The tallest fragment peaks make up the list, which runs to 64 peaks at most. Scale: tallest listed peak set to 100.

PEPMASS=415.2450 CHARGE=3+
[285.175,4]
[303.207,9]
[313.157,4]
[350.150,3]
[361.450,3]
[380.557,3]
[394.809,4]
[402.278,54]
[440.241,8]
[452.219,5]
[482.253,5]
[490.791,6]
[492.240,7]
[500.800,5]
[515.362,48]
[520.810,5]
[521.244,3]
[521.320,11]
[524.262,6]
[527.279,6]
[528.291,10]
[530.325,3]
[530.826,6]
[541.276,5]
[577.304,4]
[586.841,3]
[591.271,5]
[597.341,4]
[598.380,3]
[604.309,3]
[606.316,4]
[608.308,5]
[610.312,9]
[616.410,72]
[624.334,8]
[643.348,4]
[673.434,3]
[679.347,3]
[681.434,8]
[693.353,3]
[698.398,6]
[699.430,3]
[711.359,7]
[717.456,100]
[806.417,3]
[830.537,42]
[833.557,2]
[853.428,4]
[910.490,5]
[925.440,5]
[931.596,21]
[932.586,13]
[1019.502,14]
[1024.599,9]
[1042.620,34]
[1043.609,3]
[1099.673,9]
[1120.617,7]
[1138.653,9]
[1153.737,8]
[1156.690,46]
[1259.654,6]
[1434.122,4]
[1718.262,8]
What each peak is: 303.21 is y2 | 402.28 is y3 | 515.36 is y4 | 616.41 is y5 | 717.46 is y6 | 830.54 is y7 | 931.60 is y8 | 530.33 is y9 2+ | 1156.69 is y10 | 527.28 is b5 | 1042.62 is y9-NH3 | 521.32 is y9-H2O 2+ | 610.31 is b6-H2O | 711.36 is b7-H2O | 440.24 is internal PQTL | 932.59 is y8 iso1 | 1043.61 is y9-NH3 iso1
Call: SPQTLTTIVKR
Probability correct: 99%
PTMs: none
Molecular formula: C54H98N16O17
Theoretical neutral mass: 1242.7296 Da
Error: -13.2 ppm
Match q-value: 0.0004
Protein's organism: Homo sapiens
Order taken from the database: K10-R11

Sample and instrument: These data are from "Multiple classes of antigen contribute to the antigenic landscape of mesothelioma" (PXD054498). The origin of the sample is Homo sapiens. Recorded for this sample: material: pleural effusion cells; clinical group: epithelioid malignant pleural mesothelioma; extract: HLA class I peptides (W6/32 immunoprecipitation). Sample preparation did not include digestion with a protease. Source instrument: Bruker Daltonics timsTOF series.